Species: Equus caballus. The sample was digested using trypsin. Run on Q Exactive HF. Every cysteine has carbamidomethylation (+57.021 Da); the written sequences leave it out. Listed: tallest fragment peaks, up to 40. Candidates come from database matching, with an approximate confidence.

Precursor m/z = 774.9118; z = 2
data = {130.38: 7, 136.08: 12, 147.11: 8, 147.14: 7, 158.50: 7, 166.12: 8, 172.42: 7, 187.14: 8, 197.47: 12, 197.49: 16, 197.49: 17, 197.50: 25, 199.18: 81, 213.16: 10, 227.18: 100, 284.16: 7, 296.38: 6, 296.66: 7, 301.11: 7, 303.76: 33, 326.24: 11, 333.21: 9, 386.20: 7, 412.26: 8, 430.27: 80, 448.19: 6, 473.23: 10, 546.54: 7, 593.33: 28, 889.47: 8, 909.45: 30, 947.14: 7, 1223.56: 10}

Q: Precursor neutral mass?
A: Neutral mass = 2 × (m/z − 1.00728) = 1547.809 Da.

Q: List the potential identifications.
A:
- ILVANEGCVYPSVK [almost certain, 99%]

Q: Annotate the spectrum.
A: 136.08 [imm(Y)]; 147.11 [y1]; 199.18 [a2]; 213.16 [internal LV]; 227.18 [b2]; 284.16 [internal PSV]; 301.11 [internal NEG]; 326.24 [b3]; 333.21 [y3]; 412.26 [y4-H2O]; 430.27 [y4]; 593.33 [y5]; 909.45 [y8]; 1223.56 [y11]

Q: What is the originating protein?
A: von Willebrand factor (VWF, A0A9L0R734), residues 1022 to 1035.

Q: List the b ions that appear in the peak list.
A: b2 and b3.

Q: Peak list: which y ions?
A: y1, y3, y4, y5, y8 and y11.